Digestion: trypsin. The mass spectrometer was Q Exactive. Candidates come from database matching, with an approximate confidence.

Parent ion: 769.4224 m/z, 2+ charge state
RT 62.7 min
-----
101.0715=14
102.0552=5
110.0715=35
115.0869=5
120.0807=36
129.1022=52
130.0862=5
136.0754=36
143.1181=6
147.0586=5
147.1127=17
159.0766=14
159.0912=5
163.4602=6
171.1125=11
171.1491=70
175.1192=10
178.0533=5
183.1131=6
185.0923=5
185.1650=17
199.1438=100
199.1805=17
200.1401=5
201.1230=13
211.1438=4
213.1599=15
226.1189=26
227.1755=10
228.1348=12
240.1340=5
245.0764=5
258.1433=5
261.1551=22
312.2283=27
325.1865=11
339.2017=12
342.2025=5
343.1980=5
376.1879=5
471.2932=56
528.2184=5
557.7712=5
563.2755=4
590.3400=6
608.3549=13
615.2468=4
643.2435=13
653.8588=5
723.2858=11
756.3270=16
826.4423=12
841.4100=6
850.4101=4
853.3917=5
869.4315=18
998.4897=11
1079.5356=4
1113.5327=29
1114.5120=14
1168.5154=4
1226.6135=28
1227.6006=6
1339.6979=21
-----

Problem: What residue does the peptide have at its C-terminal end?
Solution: K (lysine).

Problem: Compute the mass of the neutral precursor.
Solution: 1536.830 Da, found by subtracting 1.00728 from the m/z and multiplying the difference by 2.

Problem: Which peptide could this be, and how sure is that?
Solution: VVLLDENFHPLNK
Match confidence: firm, 99%

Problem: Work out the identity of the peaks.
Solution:
imm. E	102.0552
imm. H	110.0715
imm. F	120.0807
y1-H2O	129.1022
y1-NH3	130.0862
y1	147.1127
a2	171.1491
internal VL-CO	185.1650
b2	199.1438
internal LL-CO	199.1805
internal LN-CO	200.1401
internal PL	211.1438
internal VL	213.1599
internal LL	227.1755
internal LN	228.1348
internal DE	245.0764
y2	261.1551
b3	312.2283
internal PLN	325.1865
internal LLD	342.2025
y4	471.2932
internal ENFH	528.2184
y5	608.3549
y9	1113.5327
y10	1226.6135
y11	1339.6979

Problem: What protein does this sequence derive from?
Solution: Alpha-2-macroglobulin (A2M, A0A8D1JCS4), residues 148 to 160 (not unique: other genes encoding it, 6).

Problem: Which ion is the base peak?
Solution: The ion b2 gives the peak at m/z 199.1438; it corresponds to the first 2 residues (VV), charge 1+.

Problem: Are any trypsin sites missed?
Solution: No.